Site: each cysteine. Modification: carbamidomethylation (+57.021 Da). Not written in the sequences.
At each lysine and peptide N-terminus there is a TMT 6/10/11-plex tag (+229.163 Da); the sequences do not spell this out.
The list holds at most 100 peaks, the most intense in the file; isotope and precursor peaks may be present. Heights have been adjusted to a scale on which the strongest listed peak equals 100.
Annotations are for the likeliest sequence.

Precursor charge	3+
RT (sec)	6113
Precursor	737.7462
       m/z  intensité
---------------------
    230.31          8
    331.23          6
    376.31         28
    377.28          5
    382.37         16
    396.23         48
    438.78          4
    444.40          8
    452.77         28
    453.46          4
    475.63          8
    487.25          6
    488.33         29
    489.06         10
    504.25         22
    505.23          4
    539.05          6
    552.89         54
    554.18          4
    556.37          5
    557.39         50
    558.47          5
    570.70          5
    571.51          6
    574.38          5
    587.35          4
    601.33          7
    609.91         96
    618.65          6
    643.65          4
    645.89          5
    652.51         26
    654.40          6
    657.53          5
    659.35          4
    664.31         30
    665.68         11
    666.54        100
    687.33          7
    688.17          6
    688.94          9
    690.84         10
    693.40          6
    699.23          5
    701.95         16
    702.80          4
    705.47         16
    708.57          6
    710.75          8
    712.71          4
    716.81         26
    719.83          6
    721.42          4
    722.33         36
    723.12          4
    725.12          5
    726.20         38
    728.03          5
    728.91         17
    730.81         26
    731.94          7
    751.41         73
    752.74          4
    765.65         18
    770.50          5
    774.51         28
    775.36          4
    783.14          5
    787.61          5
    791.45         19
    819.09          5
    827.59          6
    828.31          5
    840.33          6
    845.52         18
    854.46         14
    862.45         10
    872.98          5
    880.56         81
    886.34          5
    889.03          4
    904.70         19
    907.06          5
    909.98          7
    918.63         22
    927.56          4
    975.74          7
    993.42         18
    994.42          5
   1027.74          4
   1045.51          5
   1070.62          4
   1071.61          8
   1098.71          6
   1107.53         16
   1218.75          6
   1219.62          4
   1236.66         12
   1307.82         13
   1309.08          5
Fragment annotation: 376.31 = y1 +K, 504.25 = y2 +Q, 664.31 = y3 +C, 751.41 = y4 +S, 880.56 = y5 +E, 993.42 = y6 +L, 1107.53 = y7 +N, 1236.66 = y8 +E, 1307.82 = y9 +A, 710.75 = y10²⁺ +L, 331.23 = b1 +T, 444.40 = b2 +L, 557.39 = b3 +L, 791.45 = b5 +PH, 396.23 = b5²⁺, 904.70 = b6 +L, 452.77 = b6²⁺, 975.74 = b7 +A, 488.33 = b7²⁺, 552.89 = b8²⁺ +E, 1218.75 = b9 +N, 609.91 = b9²⁺, 666.54 = b10²⁺ +L, 730.81 = b11²⁺ +E, 774.51 = b12²⁺ +S, 854.46 = b13²⁺ +C, 918.63 = b14²⁺ +Q, 862.45 = y5-H2O, 701.95 = y10-H2O²⁺, 765.65 = b12-H2O²⁺, 845.52 = b13-H2O²⁺, 722.33 = b11-H2O²⁺ or b11-NH3²⁺, 377.28 = y1 isotope, 505.23 = y2 isotope, 558.47 = b3 isotope, 994.42 = y6 isotope, 1219.62 = b9 isotope
First choice: TLLPHLAENLESCQK
Match confidence: 99%
Mods: only the fixed ones; Formula: C91[13C]8H165N23[15N]2O29S; Monoisotopic mass: 2210.2135 Da; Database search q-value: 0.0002; Measured neutral mass: 2210.217 Da

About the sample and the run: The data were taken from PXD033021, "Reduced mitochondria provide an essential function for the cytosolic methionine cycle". Derived from Paratrimastix pyriformis. Experimental condition: material: cells; tmt channels: differential centrifugation subcellular fractions (LOPIT). Digestion was done with trypsin. Fragmentation: CID; instrument: Orbitrap Fusion. Fragment tolerance: 0.5 m/z.